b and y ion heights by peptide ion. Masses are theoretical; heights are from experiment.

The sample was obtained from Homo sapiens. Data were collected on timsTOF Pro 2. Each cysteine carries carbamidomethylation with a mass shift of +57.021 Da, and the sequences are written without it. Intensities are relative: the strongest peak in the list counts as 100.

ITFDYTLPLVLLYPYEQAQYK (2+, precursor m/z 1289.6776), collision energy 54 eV
[362.2074 64] [b3]
[438.2347 75] [y3]
[640.2977 100] [b5]
[741.3454 25] [b6]
[766.3730 71] [y6]
[854.4294 52] [b7]
[1026.4891 23] [y8]
[1064.5663 45] [b9]
[1163.6346 40] [b10]
[1189.5524 57] [y9]
[1276.7188 60] [b11]
[1302.6365 28] [y10]
[1389.8029 98] [b12]

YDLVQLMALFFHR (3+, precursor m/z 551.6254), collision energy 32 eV
[279.0975 42] [b2]
[459.2463 100] [y3]
[491.2500 21] [b4]
[606.3147 29] [y4]
[631.3474 43] [y10^2]
[719.3987 20] [y5]
[732.3926 27] [b6]
[790.4359 30] [y6]
[921.4764 37] [y7]
[934.4703 24] [b8]
[1034.5604 45] [y8]

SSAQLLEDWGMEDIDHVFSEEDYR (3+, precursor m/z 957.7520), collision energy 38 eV
[246.1084 23] [b3]
[338.1823 16] [y2]
[356.1508 25] [y5^2]
[374.1670 71] [b4]
[453.2092 23] [y3]
[487.2511 62] [b5]
[591.2647 22] [y9^2]
[600.3351 41] [b6]
[648.7782 20] [y10^2]
[705.3203 20] [y11^2]
[711.2944 20] [y5]
[729.3777 27] [b7]
[798.3264 30] [y6]
[827.3550 34] [y13^2]
[844.4047 34] [b8]
[892.8752 18] [y14^2]
[921.3860 38] [y15^2]
[945.3948 16] [y7]
[963.9305 18] [b17^2]
[1014.4257 45] [y16^2]
[1030.4840 27] [b9]
[1044.4633 15] [y8]
[1071.9391 23] [y17^2]
[1087.5055 23] [b10]
[1136.4604 31] [y18^2]
[1181.5222 3] [y9]
[1193.0024 100] [y19^2]
[1210.0233 14] [b21^2]
[1218.5459 14] [b11]
[1249.5444 29] [y20^2]
[1267.5369 29] [b22^2]
[1296.5491 18] [y10]
[1313.5737 11] [y21^2]

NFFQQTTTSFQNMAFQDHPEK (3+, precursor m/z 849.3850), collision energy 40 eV
[262.1186 42] [b2]
[313.1506 34] [y5^2]
[373.2082 28] [y3]
[409.1870 52] [b3]
[450.7141 39] [y7^2]
[486.2327 45] [y8^2]
[510.2671 44] [y4]
[537.2456 42] [b4]
[551.7529 48] [y9^2]
[608.7744 42] [y10^2]
[625.2940 21] [y5]
[665.3042 62] [b5]
[672.8037 45] [y11^2]
[746.3379 58] [y12^2]
[753.3526 41] [y6]
[766.3519 18] [b6]
[789.8539 47] [y13^2]
[840.3777 48] [y14^2]
[867.3995 22] [b7]
[890.9016 39] [y15^2]
[900.4210 34] [y7]
[941.4254 52] [y16^2]
[968.4472 31] [b8]
[971.4581 100] [y8]
[1005.4547 42] [y17^2]
[1069.4840 45] [y18^2]
[1102.4987 18] [y9]
[1143.0182 34] [y19^2]
[1216.5415 18] [y10]
[1216.5524 21] [y20^2]
[1344.6001 23] [y11]
[1491.6686 29] [y12]
[1578.7006 14] [y13]

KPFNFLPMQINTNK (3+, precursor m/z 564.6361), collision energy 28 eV
[317.6710 34] [b5^2]
[362.2034 22] [y3]
[373.2234 15] [b3]
[422.7394 37] [b7^2]
[473.2448 49] [y8^2]
[476.2463 13] [y4]
[487.2664 18] [b4]
[552.2889 26] [b9^2]
[589.3304 13] [y5]
[634.3348 100] [b5]
[717.3890 21] [y6]
[747.4188 39] [b6]
[848.4294 16] [y7]
[945.4822 23] [y8]
[975.5121 18] [b8]
[1103.5707 14] [b9]

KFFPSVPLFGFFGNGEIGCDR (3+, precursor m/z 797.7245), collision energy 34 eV
[402.2262 70] [b7^2]
[423.2391 47] [b3]
[450.1765 37] [y3]
[460.6982 49] [y8^2]
[507.1980 76] [y4]
[560.8131 68] [b10^2]
[562.7431 72] [y10^2]
[620.2820 75] [y5]
[634.3474 71] [b11^2]
[636.2773 44] [y11^2]
[664.7880 49] [y12^2]
[706.3923 40] [b6]
[707.8815 58] [b12^2]
[736.3923 54] [b13^2]
[738.3223 52] [y13^2]
[749.3246 100] [y6]
[793.4138 39] [b14^2]
[806.3461 49] [y7]
[821.9245 38] [b15^2]
[843.3907 68] [y15^2]
[886.4457 26] [b16^2]
[916.5291 48] [b8]
[920.3890 23] [y8]
[942.9878 26] [b17^2]
[977.4105 25] [y9]
[984.9673 64] [y18^2]
[1058.5015 57] [y19^2]
[1063.5975 29] [b9]
[1120.6190 25] [b10]
[1124.4789 34] [y10]
[1267.6874 27] [b11]
[1271.5474 32] [y11]
[1414.7559 41] [b12]

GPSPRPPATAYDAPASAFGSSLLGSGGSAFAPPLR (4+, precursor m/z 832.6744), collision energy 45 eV
[241.6579 32] [y4^2]
[288.2030 27] [y2]
[385.2558 36] [y3]
[458.2560 26] [y9^2]
[466.7511 39] [b10^2]
[482.3085 30] [y4]
[495.2674 19] [b5]
[548.2827 39] [b11^2]
[553.3456 32] [y5]
[605.7962 39] [b12^2]
[641.3148 30] [b13^2]
[689.3729 23] [b7]
[689.8411 43] [b14^2]
[700.4141 100] [y6]
[725.3597 26] [b15^2]
[760.4100 30] [b8]
[768.8757 31] [b16^2]
[771.4512 59] [y7]
[787.4203 9] [y17^2]
[804.3943 32] [b17^2]
[858.4832 28] [y8]
[860.9545 24] [y18^2]
[861.4577 17] [b9]
[877.9285 28] [b18^2]
[915.5047 39] [y9]
[932.4948 76] [b10]
[972.5261 37] [y10]
[993.4713 32] [b21^2]
[1024.0339 15] [y22^2]
[1050.0133 20] [b22^2]
[1059.5526 44] [y23^2]
[1059.5582 15] [y11]
[1095.5582 36] [b11]
[1106.5553 27] [b23^2]
[1116.5796 24] [y12]
[1135.0660 30] [b24^2]
[1210.5851 13] [b12]
[1229.6637 14] [y13]
[1281.6222 40] [b13]
[1342.7478 8] [y14]
[1429.7798 21] [y15]

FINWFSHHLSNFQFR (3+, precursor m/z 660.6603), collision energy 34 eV
[261.1598 32] [b2]
[375.2027 38] [b3]
[450.2459 8] [y3]
[524.7698 40] [y8^2]
[535.2538 36] [b8^2]
[561.2820 43] [b4]
[593.2993 68] [y9^2]
[597.3143 23] [y4]
[635.3118 45] [b10^2]
[636.8152 51] [y10^2]
[692.3333 18] [b11^2]
[708.3504 19] [b5]
[710.3495 58] [y11^2]
[711.3573 53] [y5]
[795.3824 34] [b6]
[798.3893 67] [y6]
[803.3891 100] [y12^2]
[860.4106 92] [y13^2]
[903.4310 34] [b14^2]
[911.4734 42] [y7]
[916.9526 30] [y14^2]
[932.4413 8] [b7]
[1048.5323 78] [y8]
[1069.5002 27] [b8]
[1272.6232 23] [y10]